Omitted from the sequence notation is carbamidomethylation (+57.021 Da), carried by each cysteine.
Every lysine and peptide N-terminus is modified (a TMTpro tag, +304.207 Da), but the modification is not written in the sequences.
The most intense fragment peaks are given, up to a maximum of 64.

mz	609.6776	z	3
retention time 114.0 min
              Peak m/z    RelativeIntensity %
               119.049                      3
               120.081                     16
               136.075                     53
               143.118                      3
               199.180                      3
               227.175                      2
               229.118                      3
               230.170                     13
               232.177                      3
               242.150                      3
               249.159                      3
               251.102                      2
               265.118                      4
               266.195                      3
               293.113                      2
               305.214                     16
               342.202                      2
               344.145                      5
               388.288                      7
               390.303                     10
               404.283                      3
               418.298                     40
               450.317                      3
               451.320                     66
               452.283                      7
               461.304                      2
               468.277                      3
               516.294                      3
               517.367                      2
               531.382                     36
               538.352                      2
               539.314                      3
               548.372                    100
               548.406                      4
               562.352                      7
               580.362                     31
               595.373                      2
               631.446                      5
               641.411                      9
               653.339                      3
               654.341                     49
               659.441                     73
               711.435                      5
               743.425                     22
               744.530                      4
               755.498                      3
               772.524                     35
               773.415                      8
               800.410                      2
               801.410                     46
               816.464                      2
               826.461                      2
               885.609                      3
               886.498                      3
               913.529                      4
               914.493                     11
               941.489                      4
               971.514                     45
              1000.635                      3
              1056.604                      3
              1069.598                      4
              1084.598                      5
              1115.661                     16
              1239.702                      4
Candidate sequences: {"FSDFLGLYEK": "near certain"}
Mods: only the fixed ones
Calculated mass: 1826.0111 Da
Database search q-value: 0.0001
Protein's organism: Mus musculus
Observed mass: 1826.011 Da
Order not fixed by the main ion series: none
Peak identities: [(120.081, "immonium F"), (136.075, "immonium Y"), (265.118, "internal YE-28"), (293.113, "internal YE"), (305.214, "intact tag"), (451.320, "y1"), (452.283, "b1"), (539.314, "b2"), (562.352, "y2-18"), (580.362, "y2"), (654.341, "b3"), (743.425, "y3"), (773.415, "a4"), (801.410, "b4"), (886.498, "a5"), (913.529, "y5"), (914.493, "b5"), (971.514, "b6"), (1056.604, "a7"), (1084.598, "b7")]
Probable co-eluting peptide: IIQLLDDYPK [z=3] - b2 531.382, y2 548.372, b3 659.441, y3 711.435, b4 772.524, y4 826.461, b5 885.609, y5 941.489, b6 1000.635, b7 1115.661

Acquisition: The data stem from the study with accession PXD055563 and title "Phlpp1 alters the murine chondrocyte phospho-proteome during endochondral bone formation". Derived from Mus musculus. Sample details: material: chondrocytes; extract: total protein (unenriched); fraction: 04. enzyme=trypsin. The instrument was Orbitrap Fusion Lumos.